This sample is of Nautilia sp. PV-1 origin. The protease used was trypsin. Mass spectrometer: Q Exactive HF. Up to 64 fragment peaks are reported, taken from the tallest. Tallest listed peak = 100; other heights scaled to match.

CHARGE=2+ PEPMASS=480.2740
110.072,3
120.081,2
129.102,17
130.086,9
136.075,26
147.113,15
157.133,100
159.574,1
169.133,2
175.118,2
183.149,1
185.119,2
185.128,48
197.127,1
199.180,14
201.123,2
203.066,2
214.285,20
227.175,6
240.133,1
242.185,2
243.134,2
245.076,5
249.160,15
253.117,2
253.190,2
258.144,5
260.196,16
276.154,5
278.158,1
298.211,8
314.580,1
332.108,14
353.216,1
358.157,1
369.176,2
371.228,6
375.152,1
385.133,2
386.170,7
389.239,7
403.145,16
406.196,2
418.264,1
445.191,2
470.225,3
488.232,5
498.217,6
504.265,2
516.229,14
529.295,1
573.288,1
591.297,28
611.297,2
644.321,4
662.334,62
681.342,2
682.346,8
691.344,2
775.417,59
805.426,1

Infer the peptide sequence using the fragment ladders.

Taking the precursor at m/z 480.2740 with its charge of 2+, we get a neutral mass of 958.533 Da.

From a start of water plus a proton (19.018), the y ions read from the C-terminal end:
y1 147.113: +128.095 = K
y2 260.196: +113.083 = L/I
y3 389.239: +129.043 = E
y4 504.265: +115.026 = D
y5 591.297: +87.032 = S
y6 662.334: +71.037 = A
y7 775.417: +113.083 = L/I
Spacing between the final y ion and MH+: 184.12 = possibly A + L/I (order not shown)

b fragments, read from the N-terminus, starting with one proton (1.007):
b2 185.128: +184.121 = possibly A + L/I (order not shown)
b3 298.211: +113.083 = L/I

The steps fix (184.121 Da)LASDELK, where a mass stands for residues that they leave open. I and L are not distinguished.

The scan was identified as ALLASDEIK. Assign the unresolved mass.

184.121 Da is AL, whose residues add up to 184.121.
Total: 958.534 Da calculated, 958.533 Da from the precursor.

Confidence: almost certain, 99%
Annotation:
mz,ion
147.113,y(1)
260.196,y(2)
389.239,y(3)
504.265,y(4)
591.297,y(5)
662.334,y(6)
775.417,y(7)
185.128,b(2)
298.211,b(3)
129.102,y(1)-H2O
130.086,y(1)-NH3
242.185,y(2)-H2O
371.228,y(3)-H2O
573.288,y(5)-H2O
644.321,y(6)-H2O
157.133,a(2)
199.180,int(LL-CO)
203.066,int(SD)
227.175,int(LL)
243.134,int(EI)
245.076,int(DE)
332.108,int(SDE)
358.157,int(DEI)
403.145,int(ASDE)
445.191,int(SDEI)